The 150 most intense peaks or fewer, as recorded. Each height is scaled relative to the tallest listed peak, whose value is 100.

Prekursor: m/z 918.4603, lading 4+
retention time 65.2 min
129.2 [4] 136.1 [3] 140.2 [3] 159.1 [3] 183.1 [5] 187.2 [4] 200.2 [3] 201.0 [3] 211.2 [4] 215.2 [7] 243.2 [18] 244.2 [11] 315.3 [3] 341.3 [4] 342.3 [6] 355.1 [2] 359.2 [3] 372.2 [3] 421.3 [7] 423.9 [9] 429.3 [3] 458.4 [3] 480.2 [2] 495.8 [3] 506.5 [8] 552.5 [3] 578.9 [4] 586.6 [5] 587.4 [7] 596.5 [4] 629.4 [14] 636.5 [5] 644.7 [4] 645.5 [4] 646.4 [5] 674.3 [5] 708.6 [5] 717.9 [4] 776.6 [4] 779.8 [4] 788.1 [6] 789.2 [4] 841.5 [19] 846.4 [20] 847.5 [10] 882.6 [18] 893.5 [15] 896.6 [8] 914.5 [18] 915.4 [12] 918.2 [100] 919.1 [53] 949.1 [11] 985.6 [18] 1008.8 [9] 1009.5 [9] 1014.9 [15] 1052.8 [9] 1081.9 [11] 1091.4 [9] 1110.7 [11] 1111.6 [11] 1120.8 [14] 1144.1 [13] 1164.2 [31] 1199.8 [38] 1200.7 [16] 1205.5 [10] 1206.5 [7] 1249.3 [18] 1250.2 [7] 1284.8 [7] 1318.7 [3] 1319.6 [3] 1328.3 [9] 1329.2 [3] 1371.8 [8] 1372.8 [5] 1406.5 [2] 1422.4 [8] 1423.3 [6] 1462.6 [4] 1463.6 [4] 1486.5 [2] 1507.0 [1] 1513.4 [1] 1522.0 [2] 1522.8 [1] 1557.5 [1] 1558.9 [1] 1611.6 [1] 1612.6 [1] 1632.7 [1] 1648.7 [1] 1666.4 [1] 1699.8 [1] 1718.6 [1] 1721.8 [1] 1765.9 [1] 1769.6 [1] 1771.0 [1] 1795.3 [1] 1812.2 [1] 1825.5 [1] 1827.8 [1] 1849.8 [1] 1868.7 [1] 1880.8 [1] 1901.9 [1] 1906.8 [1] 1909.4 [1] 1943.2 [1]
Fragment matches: {"841.5": "y7", "421.3": "y7^2", "506.5": "y9^2 +GI", "646.4": "y18^3", "1120.8": "y21^2 +STD", "1164.2": "y22^2 +S", "776.6": "y22^3", "1199.8": "y23^2 +A", "1249.3": "y24^2 +V", "1284.8": "y25^2 +A", "1328.3": "y26^2 +S", "1371.8": "y27^2 +S", "1422.4": "y28^2 +T", "1486.5": "y29^2 +Q", "1014.9": "y30^3 +A", "1052.8": "y31^3 +L", "1081.9": "y32^3 +S", "1110.7": "y33^3 +S", "243.2": "b2 +LE", "342.3": "b3 +V", "429.3": "b4 +S", "552.5": "b11^2", "896.6": "b19^2", "129.2": "y1-H2O", "1111.6": "y21-H2O^2", "629.4": "y5 or b6"}
Sequences that fit:
#1 LEVSSLAQTSSAVASSTDGSIHTESVDGIPDPQRTK 98%
Calculated mass: 3669.7970 Da; Explained intensity: 35%; Organism: Mus musculus

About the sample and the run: Material from Mus musculus was analysed. Experimental condition: strain: Swiss; material: brain synaptic membrane fraction; time: postnatal day 15; extract: immunoprecipitation, on-bead tryptic digest. enzyme=trypsin. Instrument: Orbitrap Fusion Lumos (fragmentation by HCD). Low-resolution MS/MS; allow 0.5 m/z on fragment masses.